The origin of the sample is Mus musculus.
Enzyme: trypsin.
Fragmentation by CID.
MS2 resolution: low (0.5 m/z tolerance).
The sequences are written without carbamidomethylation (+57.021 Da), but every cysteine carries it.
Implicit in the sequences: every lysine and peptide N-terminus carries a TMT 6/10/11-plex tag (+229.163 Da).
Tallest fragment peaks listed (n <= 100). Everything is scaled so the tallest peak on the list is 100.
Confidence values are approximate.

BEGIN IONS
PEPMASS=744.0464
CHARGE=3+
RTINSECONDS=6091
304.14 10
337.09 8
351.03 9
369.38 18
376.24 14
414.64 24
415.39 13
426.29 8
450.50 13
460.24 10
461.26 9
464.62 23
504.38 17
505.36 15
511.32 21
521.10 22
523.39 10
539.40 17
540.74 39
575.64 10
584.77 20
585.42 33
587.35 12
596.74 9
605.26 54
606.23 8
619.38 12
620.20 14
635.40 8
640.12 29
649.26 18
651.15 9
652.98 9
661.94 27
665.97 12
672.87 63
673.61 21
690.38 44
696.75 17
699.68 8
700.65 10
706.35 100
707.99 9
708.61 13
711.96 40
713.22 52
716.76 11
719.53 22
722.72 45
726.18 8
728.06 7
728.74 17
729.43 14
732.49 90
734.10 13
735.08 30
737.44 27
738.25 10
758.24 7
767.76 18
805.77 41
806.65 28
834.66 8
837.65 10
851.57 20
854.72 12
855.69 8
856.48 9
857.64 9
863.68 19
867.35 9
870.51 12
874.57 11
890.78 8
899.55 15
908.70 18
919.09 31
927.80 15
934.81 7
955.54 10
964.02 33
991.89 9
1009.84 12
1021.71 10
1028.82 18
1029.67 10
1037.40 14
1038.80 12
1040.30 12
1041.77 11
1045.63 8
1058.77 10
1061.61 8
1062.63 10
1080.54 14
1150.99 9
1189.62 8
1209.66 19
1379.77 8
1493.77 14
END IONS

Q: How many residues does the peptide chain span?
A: Peptide length = 16 residues.

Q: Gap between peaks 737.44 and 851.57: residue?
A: Delta = 114.13; match: asparagine (N) (residue mass 114.04).

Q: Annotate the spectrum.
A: 376.24 y1 | 539.40 y2 | 737.44 y4 | 369.38 y4^2 | 851.57 y5 | 908.70 y6 | 1021.71 y7 | 649.26 b4 | 867.35 b6 | 1080.54 b8 | 540.74 b8^2 | 1209.66 b9 | 605.26 b9^2 | 661.94 b10^2 | 1379.77 b11 | 690.38 b11^2 | 1493.77 b12 | 460.24 b2-H2O | 652.98 b10-H2O^2 | 927.80 y15^2 or b15^2

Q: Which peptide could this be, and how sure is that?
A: M[Oxidation]TNGAM[Oxidation]NVEIGNPTYK
Probability: 99%

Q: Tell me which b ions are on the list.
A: b4, b6, b8, b9, b10, b11 and b12.

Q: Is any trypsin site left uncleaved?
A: There are none.

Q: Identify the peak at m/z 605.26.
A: Ion b9^2 is the peak at m/z 605.26: the first 9 residues (MTNGAMNVE), charge 2+.

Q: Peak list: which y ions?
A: y1, y2, y4, y5, y6 and y7.